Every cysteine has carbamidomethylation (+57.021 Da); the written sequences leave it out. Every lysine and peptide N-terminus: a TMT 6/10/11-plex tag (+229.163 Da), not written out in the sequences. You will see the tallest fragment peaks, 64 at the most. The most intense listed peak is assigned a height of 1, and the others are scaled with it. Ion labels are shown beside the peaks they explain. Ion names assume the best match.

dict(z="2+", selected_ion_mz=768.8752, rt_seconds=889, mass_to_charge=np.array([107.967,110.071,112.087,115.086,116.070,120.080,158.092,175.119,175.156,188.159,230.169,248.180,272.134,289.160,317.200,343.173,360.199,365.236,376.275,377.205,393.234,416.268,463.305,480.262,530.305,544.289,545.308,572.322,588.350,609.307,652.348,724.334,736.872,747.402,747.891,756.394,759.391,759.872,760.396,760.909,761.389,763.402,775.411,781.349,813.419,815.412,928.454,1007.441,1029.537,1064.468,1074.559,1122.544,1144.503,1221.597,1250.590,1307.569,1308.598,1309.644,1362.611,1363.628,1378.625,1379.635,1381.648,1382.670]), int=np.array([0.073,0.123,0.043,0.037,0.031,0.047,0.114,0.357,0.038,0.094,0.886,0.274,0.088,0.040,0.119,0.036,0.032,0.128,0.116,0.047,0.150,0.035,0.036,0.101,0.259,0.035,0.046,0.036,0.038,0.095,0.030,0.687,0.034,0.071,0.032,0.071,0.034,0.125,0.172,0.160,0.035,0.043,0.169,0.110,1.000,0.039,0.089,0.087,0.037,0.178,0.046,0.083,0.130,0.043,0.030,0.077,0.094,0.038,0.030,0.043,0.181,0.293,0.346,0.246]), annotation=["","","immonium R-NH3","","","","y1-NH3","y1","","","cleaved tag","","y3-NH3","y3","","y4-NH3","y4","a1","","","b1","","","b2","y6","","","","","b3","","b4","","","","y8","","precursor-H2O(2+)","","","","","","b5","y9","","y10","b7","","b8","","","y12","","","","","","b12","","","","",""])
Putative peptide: YSEN(+0.98)GPEGLAGGR, probability 99%
Elemental formula: C62[13C]4H102N17[15N]O24; Theoretical neutral mass: 1535.7419 Da; Share of listed intensity explained: 57%; Neutral mass: 1535.736 Da

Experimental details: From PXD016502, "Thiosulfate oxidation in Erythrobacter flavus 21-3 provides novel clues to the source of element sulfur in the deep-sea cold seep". Source species: Qipengyuania flava. Recorded for this sample: strain: 21-3; genome: CP032228; material: cells; genotype: wild type; medium: 2216E marine broth in artificial seawater. Digestion was done with trypsin. Instrument used: Q Exactive Plus. Fragmentation used: HCD.